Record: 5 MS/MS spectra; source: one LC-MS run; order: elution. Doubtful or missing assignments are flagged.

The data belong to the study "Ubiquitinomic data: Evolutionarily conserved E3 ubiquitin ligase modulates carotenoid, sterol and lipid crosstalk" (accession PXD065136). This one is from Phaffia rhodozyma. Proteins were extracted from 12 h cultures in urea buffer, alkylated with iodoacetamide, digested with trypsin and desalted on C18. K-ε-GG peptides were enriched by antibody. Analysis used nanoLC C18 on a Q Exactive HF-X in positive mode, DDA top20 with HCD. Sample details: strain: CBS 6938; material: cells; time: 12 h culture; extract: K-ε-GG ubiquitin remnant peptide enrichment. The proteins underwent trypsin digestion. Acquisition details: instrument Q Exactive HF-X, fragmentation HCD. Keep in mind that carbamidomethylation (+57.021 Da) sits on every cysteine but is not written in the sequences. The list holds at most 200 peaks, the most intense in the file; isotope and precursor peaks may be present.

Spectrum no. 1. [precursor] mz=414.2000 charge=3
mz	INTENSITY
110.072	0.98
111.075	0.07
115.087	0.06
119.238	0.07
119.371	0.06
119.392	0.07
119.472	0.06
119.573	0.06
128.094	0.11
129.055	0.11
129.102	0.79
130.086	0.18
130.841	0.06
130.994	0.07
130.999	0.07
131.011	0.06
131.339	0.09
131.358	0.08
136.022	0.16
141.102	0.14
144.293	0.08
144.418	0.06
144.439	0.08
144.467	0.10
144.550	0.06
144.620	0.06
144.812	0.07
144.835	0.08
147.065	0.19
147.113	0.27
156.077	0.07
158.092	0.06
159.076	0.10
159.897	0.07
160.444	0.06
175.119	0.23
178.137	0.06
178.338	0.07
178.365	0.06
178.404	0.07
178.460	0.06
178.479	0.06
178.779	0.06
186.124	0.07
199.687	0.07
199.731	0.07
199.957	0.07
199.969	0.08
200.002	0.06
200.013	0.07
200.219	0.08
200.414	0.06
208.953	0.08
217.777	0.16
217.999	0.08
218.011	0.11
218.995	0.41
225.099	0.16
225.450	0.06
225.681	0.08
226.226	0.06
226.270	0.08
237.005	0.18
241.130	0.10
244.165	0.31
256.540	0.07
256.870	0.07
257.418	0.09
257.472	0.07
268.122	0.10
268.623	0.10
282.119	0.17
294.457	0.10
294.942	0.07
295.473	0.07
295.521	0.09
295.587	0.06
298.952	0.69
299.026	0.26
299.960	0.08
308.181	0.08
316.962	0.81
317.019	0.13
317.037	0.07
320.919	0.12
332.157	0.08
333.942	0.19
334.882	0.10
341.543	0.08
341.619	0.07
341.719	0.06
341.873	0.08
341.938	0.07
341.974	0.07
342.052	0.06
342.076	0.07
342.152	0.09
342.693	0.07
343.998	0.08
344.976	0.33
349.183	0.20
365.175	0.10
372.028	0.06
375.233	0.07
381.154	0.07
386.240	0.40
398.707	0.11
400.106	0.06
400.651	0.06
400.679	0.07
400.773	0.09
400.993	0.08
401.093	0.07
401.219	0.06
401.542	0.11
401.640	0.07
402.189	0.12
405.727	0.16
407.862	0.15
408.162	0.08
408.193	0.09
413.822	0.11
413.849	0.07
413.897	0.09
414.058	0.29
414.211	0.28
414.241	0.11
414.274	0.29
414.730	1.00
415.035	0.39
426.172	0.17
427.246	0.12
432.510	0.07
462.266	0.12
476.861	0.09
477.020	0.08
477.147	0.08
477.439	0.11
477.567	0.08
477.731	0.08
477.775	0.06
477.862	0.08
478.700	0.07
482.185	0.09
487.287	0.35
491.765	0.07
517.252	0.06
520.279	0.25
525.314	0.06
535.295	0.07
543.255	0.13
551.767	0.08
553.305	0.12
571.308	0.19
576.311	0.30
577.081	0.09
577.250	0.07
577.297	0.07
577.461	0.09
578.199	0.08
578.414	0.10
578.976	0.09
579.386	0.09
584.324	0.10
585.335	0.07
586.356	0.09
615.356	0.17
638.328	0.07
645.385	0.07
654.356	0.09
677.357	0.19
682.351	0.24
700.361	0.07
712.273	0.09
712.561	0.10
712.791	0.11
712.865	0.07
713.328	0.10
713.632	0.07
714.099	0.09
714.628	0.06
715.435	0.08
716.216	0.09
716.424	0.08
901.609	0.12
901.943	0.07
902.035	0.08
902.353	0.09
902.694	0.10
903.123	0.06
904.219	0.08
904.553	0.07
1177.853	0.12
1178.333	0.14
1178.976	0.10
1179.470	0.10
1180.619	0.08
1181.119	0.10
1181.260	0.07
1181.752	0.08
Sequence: HSSNHTNISSR selected as M+1 (prob. 0.99)
Modifications: none | Chemical formula: C48H78N20O19 | Measured neutral mass: 1239.578 Da (M+1 peak) | Order taken from the database: S3-N4
Interpreted peaks: 110.072 imm H, 111.075 imm H iso1, 158.092 y1-NH3+, 175.119 y1+, 225.099 b2+, 282.119 b5++, 332.157 y3-NH3+, 349.183 y3+, 381.154 b7-NH3++, 398.707 y7-H2O++, 407.862 parent-H2O+++, 408.162 b4-H2O+, 408.193 parent-H2O+++ iso1, 426.172 b4+, 462.266 y4+, 543.255 y10-NH3++, 551.767 y10++, 576.311 y5+, 677.357 y6+

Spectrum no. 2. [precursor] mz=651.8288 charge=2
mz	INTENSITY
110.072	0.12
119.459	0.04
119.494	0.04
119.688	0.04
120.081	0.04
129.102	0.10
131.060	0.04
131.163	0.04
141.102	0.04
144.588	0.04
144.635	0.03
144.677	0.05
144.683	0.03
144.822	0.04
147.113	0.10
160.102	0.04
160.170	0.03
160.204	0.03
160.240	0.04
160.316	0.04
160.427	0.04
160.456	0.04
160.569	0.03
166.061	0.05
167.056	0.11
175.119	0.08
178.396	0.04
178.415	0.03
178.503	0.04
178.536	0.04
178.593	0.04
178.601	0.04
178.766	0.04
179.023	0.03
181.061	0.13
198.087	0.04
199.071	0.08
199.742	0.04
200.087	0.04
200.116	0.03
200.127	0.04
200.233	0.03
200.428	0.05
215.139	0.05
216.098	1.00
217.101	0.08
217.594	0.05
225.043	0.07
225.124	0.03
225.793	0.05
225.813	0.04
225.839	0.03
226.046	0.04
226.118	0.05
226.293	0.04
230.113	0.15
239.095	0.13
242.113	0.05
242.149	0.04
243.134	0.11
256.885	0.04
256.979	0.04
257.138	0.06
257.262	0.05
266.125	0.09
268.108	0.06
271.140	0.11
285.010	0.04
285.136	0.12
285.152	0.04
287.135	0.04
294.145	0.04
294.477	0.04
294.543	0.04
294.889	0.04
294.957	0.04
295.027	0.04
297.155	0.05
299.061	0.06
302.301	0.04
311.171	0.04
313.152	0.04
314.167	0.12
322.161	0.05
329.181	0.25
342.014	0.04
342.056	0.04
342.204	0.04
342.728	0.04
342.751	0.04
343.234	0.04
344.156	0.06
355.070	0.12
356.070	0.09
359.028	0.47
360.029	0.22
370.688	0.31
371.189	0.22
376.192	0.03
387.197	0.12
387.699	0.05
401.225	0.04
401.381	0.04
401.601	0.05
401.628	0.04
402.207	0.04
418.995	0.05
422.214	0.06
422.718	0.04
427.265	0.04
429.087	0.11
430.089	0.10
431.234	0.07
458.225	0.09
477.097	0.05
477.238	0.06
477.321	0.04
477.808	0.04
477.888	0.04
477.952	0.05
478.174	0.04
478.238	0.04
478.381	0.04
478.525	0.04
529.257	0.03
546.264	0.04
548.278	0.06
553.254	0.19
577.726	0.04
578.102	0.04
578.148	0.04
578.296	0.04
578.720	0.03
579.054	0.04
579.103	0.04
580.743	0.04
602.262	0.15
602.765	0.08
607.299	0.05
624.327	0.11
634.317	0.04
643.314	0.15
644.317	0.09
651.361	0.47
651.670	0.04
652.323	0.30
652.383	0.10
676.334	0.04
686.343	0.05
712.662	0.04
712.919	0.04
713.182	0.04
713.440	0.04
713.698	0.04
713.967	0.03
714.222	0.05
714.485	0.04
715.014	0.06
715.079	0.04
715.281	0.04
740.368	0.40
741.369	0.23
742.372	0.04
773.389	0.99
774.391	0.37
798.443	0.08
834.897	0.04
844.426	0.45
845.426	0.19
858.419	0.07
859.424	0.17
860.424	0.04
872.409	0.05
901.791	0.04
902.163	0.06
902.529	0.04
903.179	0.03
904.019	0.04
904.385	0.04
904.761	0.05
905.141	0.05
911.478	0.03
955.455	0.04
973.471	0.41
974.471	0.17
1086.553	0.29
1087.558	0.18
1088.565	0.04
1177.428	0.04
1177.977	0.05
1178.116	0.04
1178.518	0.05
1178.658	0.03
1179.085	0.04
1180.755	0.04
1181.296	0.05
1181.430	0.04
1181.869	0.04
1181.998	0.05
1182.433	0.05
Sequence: SQLEAPQATNSR selected as M+1 (prob. 0.99)
Modifications: none | Chemical formula: C52H88N18O21 | Measured neutral mass: 1301.643 Da (M+1 peak) | Order taken from the database: S1-Q2, N10-S11
Interpreted peaks: 175.119 y1+, 198.087 b2-H2O+, 199.071 b2-NH3+, 216.098 b2+, 217.101 b2+ iso1, 287.135 ATN internal, 297.155 APQ internal, 311.171 b3-H2O+, 329.181 b3+, 371.189 QLE internal, 376.192 y3+, 387.197 y7++, 387.699 y7++ iso1, 458.225 b4+, 477.238 y4+, 529.257 b5+, 548.278 y5+, 676.334 y6+, 773.389 y7+, 774.391 y7+ iso1, 844.426 y8+, 845.426 y8+ iso1, 955.455 y9-H2O+, 973.471 y9+, 974.471 y9+ iso1, 1086.553 y10+, 1087.558 y10+ iso1, 1088.565 y10+ iso2

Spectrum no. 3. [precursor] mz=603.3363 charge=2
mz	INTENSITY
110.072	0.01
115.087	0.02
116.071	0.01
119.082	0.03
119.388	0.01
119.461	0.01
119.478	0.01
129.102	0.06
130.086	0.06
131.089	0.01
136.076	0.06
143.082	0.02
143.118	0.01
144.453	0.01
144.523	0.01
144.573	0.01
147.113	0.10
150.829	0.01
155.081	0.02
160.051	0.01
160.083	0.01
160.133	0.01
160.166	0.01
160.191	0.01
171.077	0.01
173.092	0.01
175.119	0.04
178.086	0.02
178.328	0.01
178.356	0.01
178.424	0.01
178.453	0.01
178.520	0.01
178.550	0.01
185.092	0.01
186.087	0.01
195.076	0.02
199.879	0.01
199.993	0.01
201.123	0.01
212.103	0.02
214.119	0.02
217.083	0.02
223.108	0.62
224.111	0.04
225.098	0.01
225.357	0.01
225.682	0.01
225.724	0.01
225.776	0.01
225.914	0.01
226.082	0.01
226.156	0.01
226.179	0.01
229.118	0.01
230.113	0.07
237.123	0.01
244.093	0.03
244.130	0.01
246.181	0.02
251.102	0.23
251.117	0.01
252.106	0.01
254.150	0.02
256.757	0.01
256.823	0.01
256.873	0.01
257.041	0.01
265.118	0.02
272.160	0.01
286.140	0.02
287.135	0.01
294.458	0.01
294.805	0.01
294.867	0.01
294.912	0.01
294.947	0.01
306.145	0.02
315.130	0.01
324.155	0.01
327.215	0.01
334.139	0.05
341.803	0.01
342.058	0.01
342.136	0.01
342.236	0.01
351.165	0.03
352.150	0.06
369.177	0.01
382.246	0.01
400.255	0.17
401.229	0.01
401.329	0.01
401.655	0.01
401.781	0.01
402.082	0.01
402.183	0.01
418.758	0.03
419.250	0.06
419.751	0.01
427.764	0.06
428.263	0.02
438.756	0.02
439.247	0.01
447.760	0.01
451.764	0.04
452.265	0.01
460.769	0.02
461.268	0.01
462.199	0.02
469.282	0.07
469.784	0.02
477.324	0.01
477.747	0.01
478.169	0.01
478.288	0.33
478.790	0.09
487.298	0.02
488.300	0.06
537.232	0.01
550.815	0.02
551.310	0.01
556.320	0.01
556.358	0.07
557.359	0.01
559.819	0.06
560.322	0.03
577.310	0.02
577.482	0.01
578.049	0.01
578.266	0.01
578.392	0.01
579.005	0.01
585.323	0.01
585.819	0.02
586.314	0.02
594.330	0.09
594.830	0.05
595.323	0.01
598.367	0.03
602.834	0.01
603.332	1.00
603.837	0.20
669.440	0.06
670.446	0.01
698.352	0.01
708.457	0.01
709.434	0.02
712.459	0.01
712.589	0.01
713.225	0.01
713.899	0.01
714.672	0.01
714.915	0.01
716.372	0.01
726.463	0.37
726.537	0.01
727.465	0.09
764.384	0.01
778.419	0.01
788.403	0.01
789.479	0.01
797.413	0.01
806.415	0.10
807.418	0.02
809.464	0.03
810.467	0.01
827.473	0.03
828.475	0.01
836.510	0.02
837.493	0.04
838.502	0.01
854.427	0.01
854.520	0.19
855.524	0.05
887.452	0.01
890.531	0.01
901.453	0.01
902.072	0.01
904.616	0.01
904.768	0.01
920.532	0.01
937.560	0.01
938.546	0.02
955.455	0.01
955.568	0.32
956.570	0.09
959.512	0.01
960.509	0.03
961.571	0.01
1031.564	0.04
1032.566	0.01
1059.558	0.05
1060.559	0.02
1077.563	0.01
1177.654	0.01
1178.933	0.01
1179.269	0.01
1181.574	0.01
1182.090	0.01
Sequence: SYTQGLRPGVK (prob. 0.99)
Modifications: none | Chemical formula: C53H88N16O16 | Error: +1.3 ppm | Measured neutral mass: 1204.658 Da | Order taken from the database: P8-G9
Interpreted peaks: 129.102 y1-H2O+, 130.086 y1-NH3+, 131.089 y1-NH3+ iso1, 136.076 imm Y, 147.113 y1+, 155.081 PG internal, 186.087 QG internal, 212.103 TQ-H2O internal, 223.108 a2+, 224.111 a2+ iso1, 230.113 TQ internal, 237.123 YT-CO internal, 246.181 y2+, 251.102 b2+, 252.106 b2+ iso1, 254.150 PGV internal, 265.118 YT internal, 287.135 TQG internal, 324.155 a3+, 327.215 GLR internal, 334.139 b3-H2O+, 352.150 b3+, 382.246 y4-H2O+, 400.255 y4+, 419.250 y8-NH3++, 419.751 y8-NH3++ iso1, 427.764 y8++, 428.263 y8++ iso1, 462.199 b4-H2O+, 469.282 y9-H2O++, 469.784 y9-H2O++ iso1, 478.288 y9++, 478.790 y9++ iso1, 537.232 b5+, 550.815 y10-H2O++, 551.310 y10-NH3++, 556.358 y5+, 557.359 y5+ iso1, 559.819 y10++, 560.322 y10++ iso1, 594.330 parent-H2O++, 594.830 parent-H2O++ iso1, 603.332 parent++, 603.837 parent++ iso1, 669.440 y6+, 670.446 y6+ iso1, 709.434 y7-NH3+, 726.463 y7+, 727.465 y7+ iso1, 778.419 a7+, 788.403 b7-H2O+, 806.415 b7+, 807.418 b7+ iso1, 837.493 y8-NH3+, 838.502 y8-NH3+ iso1, 854.520 y8+, 855.524 y8+ iso1, 937.560 y9-H2O+, 938.546 y9-NH3+, 955.568 y9+, 956.570 y9+ iso1, 1031.564 a10+, 1032.566 a10+ iso1, 1059.558 b10+, 1060.559 b10+ iso1

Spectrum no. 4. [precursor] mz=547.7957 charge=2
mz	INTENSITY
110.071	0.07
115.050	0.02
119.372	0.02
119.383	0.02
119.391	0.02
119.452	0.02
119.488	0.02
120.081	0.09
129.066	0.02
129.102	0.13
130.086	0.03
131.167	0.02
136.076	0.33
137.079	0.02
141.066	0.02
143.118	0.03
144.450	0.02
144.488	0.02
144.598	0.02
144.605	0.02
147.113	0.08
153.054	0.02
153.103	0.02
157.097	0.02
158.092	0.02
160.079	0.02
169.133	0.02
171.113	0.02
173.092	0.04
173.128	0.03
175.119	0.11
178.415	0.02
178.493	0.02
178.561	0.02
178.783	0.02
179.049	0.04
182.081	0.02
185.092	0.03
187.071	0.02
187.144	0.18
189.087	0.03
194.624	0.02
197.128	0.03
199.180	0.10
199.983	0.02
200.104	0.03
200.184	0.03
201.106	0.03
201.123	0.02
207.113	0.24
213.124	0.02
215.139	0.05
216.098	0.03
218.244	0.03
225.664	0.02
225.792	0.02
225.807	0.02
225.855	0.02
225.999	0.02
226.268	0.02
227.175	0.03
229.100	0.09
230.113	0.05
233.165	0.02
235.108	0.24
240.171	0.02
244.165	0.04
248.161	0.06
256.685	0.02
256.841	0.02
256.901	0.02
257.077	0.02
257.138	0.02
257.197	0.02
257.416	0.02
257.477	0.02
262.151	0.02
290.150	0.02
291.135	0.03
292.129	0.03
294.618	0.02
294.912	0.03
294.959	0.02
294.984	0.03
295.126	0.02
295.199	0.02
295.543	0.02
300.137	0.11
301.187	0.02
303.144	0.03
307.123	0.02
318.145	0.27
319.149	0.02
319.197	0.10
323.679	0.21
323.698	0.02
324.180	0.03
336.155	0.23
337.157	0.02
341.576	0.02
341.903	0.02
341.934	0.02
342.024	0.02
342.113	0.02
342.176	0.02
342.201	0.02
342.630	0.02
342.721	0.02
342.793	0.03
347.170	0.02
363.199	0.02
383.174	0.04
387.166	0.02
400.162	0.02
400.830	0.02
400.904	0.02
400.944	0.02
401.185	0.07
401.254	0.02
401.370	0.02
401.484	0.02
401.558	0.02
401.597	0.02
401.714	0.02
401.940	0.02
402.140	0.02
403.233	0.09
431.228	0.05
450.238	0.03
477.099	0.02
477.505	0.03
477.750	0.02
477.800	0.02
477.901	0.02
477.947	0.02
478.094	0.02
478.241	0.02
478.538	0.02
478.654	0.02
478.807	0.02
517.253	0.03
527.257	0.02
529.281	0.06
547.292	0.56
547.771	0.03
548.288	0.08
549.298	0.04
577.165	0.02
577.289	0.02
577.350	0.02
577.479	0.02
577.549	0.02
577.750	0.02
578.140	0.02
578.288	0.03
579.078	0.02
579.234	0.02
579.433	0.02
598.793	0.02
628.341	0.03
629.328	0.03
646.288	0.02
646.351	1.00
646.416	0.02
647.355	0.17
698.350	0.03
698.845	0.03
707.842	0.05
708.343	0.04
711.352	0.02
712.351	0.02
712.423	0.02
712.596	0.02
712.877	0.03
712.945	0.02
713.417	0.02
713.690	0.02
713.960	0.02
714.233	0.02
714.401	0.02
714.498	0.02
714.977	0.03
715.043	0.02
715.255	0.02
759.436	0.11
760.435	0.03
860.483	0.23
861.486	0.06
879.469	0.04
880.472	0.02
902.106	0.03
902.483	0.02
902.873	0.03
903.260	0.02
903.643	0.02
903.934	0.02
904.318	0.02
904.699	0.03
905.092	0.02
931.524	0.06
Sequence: YATLPSVTSR (prob. 0.99)
Modifications: none | Chemical formula: C48H79N13O16 | Error: +0.1 ppm | Measured neutral mass: 1093.577 Da | Order taken from the database: P5-V7
Interpreted peaks: 136.076 imm Y, 137.079 imm Y iso1, 157.097 PS-CO internal, 158.092 y1-NH3+, 173.092 AT internal, 173.128 VT-CO internal, 175.119 y1+, 185.092 PS internal, 187.144 TL-CO internal, 189.087 TS internal, 197.128 TL-H2O internal, 201.123 VT internal, 207.113 a2+, 215.139 TL internal, 235.108 b2+, 262.151 y2+, 318.145 b3-H2O+, 319.149 b3-H2O+ iso1, 323.679 y6++, 324.180 y6++ iso1, 336.155 b3+, 337.157 b3+ iso1, 363.199 y3+, 431.228 b4-H2O+, 628.341 y6-H2O+, 629.328 y6-NH3+, 646.351 y6+, 647.355 y6+ iso1, 759.436 y7+, 760.435 y7+ iso1, 860.483 y8+, 861.486 y8+ iso1, 931.524 y9+

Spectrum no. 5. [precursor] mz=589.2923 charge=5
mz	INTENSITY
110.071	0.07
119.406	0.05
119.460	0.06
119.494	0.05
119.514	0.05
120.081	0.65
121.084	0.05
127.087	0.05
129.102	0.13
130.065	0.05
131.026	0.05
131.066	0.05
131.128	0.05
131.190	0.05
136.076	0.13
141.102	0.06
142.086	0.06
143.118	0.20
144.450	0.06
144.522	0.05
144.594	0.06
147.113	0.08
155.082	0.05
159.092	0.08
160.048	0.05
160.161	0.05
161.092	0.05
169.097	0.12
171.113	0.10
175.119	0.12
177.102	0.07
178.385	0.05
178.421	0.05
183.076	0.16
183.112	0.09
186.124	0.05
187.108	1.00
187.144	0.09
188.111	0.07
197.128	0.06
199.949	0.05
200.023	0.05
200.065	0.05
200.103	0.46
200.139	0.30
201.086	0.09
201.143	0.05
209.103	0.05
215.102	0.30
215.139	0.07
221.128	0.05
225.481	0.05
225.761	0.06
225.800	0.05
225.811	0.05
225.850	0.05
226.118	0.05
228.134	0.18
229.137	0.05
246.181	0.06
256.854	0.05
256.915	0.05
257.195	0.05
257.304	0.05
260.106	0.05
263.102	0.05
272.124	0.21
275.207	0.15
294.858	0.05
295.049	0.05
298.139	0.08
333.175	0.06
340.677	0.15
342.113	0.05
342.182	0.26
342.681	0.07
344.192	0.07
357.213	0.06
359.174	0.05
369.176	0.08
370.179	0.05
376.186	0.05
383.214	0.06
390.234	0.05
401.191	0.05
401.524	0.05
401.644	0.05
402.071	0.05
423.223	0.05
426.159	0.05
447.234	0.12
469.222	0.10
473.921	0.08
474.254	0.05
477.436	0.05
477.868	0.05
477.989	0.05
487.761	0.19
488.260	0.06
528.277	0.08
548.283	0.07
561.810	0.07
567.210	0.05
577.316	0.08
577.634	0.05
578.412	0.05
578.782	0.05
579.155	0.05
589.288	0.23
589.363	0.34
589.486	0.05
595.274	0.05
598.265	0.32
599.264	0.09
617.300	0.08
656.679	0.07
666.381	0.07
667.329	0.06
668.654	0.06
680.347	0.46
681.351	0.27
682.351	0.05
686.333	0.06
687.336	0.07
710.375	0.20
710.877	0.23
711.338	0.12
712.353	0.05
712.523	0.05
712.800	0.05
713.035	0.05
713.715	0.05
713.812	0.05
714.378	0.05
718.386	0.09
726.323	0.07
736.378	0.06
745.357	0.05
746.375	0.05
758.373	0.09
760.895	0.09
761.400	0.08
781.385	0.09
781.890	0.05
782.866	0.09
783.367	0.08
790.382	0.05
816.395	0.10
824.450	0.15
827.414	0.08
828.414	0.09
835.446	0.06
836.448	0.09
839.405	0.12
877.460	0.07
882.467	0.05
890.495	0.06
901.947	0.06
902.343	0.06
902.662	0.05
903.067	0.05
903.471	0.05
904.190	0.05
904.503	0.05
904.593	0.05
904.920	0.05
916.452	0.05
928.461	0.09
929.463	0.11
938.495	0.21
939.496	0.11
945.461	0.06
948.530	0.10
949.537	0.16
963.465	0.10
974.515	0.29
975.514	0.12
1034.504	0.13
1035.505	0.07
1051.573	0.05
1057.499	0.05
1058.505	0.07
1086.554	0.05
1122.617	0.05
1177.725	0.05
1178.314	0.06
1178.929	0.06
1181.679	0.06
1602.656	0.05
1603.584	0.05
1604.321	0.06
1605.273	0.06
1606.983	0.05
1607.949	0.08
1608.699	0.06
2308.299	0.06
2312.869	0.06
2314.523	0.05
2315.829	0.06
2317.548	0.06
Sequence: AHLM[Oxidation]EIQVNGGN[Deamidated]VADK[GG]VAFAQGHFEK selected as M+1 (prob. 0.45) / AHLM[Oxidation]EIQVN[Deamidated]GGNVADK[GG]VAFAQGHFEK selected as M+1 (prob. 0.40)
Measured neutral mass: 2941.425 Da (M+1 peak)
Interpreted peaks for the leading candidate: 110.071 imm H, 120.081 imm F, 121.084 imm F iso1, 129.102 y1-H2O+, 147.113 y1+, 209.103 b2+, 423.223 y3+, 469.222 b4+, 598.265 b5+, 599.264 b5+ iso1, 617.300 y5+, 668.654 y18+++, 711.338 b6+, 745.357 y6+, 781.385 y13++, 781.890 y13++ iso1, 816.395 y7+, 839.405 b7+, 945.461 y17++, 963.465 y8+, 1034.504 y9+, 1035.505 y9+ iso1